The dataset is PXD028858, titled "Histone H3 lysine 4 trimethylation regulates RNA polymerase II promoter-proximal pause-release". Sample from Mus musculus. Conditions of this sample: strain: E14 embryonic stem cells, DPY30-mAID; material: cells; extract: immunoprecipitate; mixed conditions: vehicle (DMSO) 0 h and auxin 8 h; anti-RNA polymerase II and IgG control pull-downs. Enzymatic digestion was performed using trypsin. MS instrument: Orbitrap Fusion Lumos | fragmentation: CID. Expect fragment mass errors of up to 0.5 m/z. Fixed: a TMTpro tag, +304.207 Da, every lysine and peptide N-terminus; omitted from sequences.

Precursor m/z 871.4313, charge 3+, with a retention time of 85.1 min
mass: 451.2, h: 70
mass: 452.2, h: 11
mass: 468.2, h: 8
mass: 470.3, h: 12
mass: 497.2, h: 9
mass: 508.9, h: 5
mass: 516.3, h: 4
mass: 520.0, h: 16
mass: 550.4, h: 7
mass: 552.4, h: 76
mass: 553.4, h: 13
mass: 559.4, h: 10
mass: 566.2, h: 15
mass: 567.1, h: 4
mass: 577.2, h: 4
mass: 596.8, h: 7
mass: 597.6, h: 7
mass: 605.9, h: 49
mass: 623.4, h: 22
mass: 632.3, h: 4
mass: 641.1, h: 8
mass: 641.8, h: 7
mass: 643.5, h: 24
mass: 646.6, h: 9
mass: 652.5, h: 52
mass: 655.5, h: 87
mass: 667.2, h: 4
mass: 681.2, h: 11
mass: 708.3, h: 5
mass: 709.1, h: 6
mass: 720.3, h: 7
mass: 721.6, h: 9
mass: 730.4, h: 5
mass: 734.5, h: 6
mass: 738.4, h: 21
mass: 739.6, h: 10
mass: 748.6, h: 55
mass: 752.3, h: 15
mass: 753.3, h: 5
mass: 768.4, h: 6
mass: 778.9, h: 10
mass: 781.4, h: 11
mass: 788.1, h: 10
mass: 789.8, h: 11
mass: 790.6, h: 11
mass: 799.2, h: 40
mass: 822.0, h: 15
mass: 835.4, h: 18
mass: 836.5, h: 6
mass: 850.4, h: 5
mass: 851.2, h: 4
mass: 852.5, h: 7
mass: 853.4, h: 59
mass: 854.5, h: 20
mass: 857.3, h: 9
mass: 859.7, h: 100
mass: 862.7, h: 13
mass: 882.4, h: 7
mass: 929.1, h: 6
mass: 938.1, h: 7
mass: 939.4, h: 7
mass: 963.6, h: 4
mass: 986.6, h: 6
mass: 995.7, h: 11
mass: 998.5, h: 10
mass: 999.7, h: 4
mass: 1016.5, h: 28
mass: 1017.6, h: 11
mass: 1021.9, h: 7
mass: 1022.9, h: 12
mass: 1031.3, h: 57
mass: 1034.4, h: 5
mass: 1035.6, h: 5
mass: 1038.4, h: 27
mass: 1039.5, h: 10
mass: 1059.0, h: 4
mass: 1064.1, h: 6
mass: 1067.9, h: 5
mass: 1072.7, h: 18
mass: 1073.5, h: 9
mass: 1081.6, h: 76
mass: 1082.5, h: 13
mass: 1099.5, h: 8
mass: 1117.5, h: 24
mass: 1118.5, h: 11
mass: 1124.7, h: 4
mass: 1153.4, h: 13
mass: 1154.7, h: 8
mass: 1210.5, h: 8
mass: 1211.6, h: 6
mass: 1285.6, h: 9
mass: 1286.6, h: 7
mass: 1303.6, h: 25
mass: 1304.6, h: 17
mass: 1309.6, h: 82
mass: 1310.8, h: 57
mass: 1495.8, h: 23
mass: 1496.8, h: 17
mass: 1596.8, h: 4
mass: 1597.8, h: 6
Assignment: YANDNGVDGVWTYDDATK
Est. probability: 99%
Not ruled out: none found
Modified residues: only the fixed ones
Formula: C103[13C]14H172N24[15N]4O39
Calculated monoisotopic mass: 2611.2688 Da
Precursor error: +1.3 ppm
Bond coverage: 15 of 17
Source protein: Immunoglobulin G-binding protein G (spg, P06654)
Neutral mass: 2611.272 Da
Peptide ends: one end was not made by the enzyme
Stretches of unproven order: A2-D4
Peaks accounted for:
655.5	b10++
1309.6	b10+
552.4	y2+
1081.6	b17++
451.2	y1+
853.4	y5+
1310.8	b10+ isotope
1031.3	b16++
748.6	b11++
652.5	y8++
605.9	b9++
799.2	b12++
1016.5	y6+
1038.4	b7+
1303.6	y8+
1117.5	y7+
1495.8	b11+
623.4	y3+
738.4	y4+
1072.7	b17-H2O++ or y17++
835.4	y5-H2O+
1304.6	y8+ isotope
1496.8	b11+ isotope
553.4	y2+ isotope
1153.4	b8+
1118.5	y7+ isotope
452.2	y1+ isotope
995.7	b15++
789.8	b12-H2O++
1017.6	y6+ isotope
778.9	y11-H2O++
739.6	y4+ isotope
788.1	y11++
1039.5	b7+ isotope
998.5	y6-H2O+
559.4	y7++
1285.6	y8-H2O+
1099.5	y7-H2O+
468.2	b1+
1210.5	b9+
720.3	y4-H2O+
882.4	b5+
939.4	b6+
938.1	b14++
596.8	b9-H2O++
1021.9	b16-H2O++
1211.6	b9+ isotope
1064.1	y17-H2O++
768.4	b4+
929.1	b14-H2O++
986.6	b15-H2O++
730.4	y10++
508.9	y6++
1596.8	b12+
999.7	y6-H2O+ isotope